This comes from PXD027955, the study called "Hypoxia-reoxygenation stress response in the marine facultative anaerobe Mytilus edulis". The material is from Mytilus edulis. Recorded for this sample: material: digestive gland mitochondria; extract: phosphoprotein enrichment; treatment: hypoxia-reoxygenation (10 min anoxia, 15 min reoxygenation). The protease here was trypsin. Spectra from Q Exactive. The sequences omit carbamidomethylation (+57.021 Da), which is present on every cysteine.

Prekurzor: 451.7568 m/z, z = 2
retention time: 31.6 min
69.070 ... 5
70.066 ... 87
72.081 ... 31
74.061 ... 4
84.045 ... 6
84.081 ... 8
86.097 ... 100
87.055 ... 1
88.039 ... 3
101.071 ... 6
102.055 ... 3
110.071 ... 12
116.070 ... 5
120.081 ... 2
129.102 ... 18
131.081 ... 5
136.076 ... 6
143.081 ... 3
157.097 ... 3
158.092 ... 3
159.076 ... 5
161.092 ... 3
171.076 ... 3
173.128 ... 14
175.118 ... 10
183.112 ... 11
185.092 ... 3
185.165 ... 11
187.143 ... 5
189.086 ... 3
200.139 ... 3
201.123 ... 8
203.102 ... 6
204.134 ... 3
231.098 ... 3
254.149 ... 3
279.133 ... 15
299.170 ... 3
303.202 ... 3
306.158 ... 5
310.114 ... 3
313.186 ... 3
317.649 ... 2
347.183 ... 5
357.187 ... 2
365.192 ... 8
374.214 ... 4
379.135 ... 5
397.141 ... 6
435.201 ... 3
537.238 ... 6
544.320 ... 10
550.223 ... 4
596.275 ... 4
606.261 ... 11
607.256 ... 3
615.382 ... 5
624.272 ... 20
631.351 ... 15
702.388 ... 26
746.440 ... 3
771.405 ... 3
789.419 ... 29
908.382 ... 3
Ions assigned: 175.118 y1; 374.214 y3; 544.320 y5; 631.351 y6; 702.388 y7; 789.419 y8; 201.123 b2; 158.092 y1-NH3; 357.187 y3-NH3; 771.405 y8-H2O; 183.112 b2-H2O; 254.149 b3-H2O; 173.128 a2; 299.170 int(GLQ); 313.186 int(LQA); 84.045 imm(Q-NH3); 86.097 imm(L/I); 101.071 imm(Q)
Candidate: ISASGLQAR - firm
Mods: none
Elemental formula: C37H67N13O13
Precursor mass error: +1.0 ppm
Matched intensity: 42%
Bond coverage: 6 of 8
Protein: Tyrosine-protein phosphatase non-receptor type (MEDL_4107, A0A8S3PZ24)
Location: 273-281
Observed mass: 901.499 Da
Order not shown by the fragments: G5-L6, Q7-A8